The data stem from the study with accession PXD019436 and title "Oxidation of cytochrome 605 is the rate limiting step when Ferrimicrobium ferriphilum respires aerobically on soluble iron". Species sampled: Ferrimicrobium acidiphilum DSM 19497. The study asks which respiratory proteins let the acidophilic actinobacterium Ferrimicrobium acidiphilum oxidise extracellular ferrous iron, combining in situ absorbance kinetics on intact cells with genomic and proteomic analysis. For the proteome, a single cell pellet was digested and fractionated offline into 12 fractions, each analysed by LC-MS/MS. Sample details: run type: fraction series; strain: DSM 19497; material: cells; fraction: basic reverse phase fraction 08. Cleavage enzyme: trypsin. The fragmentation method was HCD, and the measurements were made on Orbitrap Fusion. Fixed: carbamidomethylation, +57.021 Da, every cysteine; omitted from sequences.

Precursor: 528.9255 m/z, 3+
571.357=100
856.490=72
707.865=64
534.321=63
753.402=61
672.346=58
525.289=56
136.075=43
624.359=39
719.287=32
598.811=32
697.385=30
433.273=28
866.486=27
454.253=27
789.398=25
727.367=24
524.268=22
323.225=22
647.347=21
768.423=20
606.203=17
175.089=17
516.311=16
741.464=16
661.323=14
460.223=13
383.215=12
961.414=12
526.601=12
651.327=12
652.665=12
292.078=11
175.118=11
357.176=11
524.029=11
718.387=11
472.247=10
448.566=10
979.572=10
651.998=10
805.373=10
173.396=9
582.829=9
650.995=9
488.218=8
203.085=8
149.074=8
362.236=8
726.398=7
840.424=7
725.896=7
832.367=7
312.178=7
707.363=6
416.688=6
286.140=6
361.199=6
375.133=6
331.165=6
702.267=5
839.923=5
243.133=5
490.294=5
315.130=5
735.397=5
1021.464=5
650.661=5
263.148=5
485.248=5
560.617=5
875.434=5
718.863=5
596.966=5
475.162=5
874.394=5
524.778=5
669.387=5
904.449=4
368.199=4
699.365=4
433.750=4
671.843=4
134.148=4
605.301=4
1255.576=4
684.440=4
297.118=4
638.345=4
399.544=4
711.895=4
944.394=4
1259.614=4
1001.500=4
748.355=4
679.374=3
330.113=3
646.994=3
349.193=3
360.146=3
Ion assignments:
* 753.402 = y7+
* 525.289 = y5+
* 624.359 = y6+
* 719.287 = b6+
* 866.486 = y8+
* 454.253 = y4+
* 727.367 = y13++
* 647.347 = y12++
* 606.203 = b5+
* 383.215 = y3+
* 961.414 = b8+
* 292.078 = b2+
* 175.118 = y1+
* 979.572 = y9+
* 582.829 = y11++
* 832.367 = b7+
* 312.178 = y2+
* 702.267 = b6-NH3+
* 490.294 = y9++
* 315.130 = EGQ internal
* 735.397 = y7-H2O+
* 263.148 = y5++
* 485.248 = y13+++
* 475.162 = CEGQ internal
* 368.199 = y7-H2O++
* 433.750 = y8++
* 1255.576 = b12-H2O+
* 297.118 = EGQ-H2O internal
* 638.345 = y12-H2O++
* 944.394 = b8-NH3+
Likeliest peptide: MCEGQILEVAAAHR
Confidence: 99%
Alternative assignments: none in contention
Mods: only the fixed ones
Formula: C65H109N21O21S2
Monoisotopic mass: 1583.7548 Da
Precursor error: -0.1 ppm
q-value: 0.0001
Organism: Ferrimicrobium acidiphilum
Order taken from the database: G4-Q5
Apparently also in the isolation window: AMDGLPVTVR (2+), giving b2+ 203.085, b4+ 375.133, b5+ 488.218, y5+ 571.357, y6+ 684.440, y7+ 741.464, y8+ 856.490